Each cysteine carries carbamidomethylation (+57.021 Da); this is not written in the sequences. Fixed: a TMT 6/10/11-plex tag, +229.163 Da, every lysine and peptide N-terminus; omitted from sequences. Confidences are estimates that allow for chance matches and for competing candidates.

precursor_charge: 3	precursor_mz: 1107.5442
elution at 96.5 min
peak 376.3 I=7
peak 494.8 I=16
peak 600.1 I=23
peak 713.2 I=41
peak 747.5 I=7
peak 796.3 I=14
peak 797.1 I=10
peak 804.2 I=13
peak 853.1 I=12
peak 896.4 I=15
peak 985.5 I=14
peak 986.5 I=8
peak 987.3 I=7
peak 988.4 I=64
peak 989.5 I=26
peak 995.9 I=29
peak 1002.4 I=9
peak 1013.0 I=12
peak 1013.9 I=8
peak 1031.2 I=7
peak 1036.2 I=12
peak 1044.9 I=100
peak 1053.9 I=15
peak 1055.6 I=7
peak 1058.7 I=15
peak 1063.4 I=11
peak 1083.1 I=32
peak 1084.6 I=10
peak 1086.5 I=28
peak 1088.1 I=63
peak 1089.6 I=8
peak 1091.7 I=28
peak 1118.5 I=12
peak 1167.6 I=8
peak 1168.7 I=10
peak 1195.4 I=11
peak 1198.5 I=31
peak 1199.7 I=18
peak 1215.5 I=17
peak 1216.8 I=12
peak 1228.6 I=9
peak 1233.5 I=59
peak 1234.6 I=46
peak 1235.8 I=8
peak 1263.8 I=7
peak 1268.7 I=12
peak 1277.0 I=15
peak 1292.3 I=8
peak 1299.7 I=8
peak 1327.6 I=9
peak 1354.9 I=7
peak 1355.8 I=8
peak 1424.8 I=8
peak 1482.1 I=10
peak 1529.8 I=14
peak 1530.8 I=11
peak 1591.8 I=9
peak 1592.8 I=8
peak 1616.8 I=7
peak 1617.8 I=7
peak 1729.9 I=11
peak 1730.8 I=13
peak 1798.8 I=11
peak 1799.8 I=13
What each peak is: [(376.3, "y1"), (988.4, "y6"), (494.8, "y6²⁺"), (1198.5, "y8"), (600.1, "y8²⁺"), (1327.6, "y9"), (1424.8, "y10"), (713.2, "y10²⁺"), (1591.8, "y11"), (796.3, "y11²⁺"), (853.1, "y12²⁺"), (896.4, "y13²⁺"), (995.9, "y15²⁺"), (1044.9, "y16²⁺"), (1168.7, "y18²⁺"), (1482.1, "y24²⁺"), (985.5, "b7"), (1086.5, "b8"), (1233.5, "b9"), (1529.8, "b12"), (1616.8, "b13"), (1729.9, "b14"), (1084.6, "y7-NH3"), (747.5, "y11-H3PO4²⁺"), (804.2, "y12-H3PO4²⁺"), (1798.8, "b15-H3PO4"), (1013.0, "b17-H3PO4²⁺"), (1118.5, "y17²⁺ or b19-H3PO4²⁺"), (1215.5, "b20²⁺ or b9-H2O"), (986.5, "b7 isotope"), (989.5, "y6 isotope"), (1199.7, "y8 isotope"), (1234.6, "b9 isotope"), (1530.8, "b12 isotope"), (1592.8, "y11 isotope"), (1617.8, "b13 isotope"), (1730.8, "b14 isotope"), (1799.8, "b15-H3PO4 isotope")]
Proposed sequence: EPEEGTLTFPAQSLS(ph)PEPLPQEEEK [0.99]
Mods: phosphorylation on S15 | Elemental formula: C138[13C]8H229N30[15N]2O53P | Calculated monoisotopic mass: 3319.6154 Da | Cleavages seen: 13 of 24 | Protein's organism: Homo sapiens | Precursor neutral mass: 3319.611 Da | Stretches of unproven order: P2-L7, A11-Q12, P18-L19, P20-E24

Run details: In terms of species, the sample is from Homo sapiens. Experimental condition: strain: HEK293T; material: cells; extract: phosphopeptide enrichment (Fe-NTA); fraction: 4. Enzyme: trypsin. How were the spectra acquired? On Orbitrap Fusion Lumos, using CID. Fragment m/z values are accurate only to about 0.5.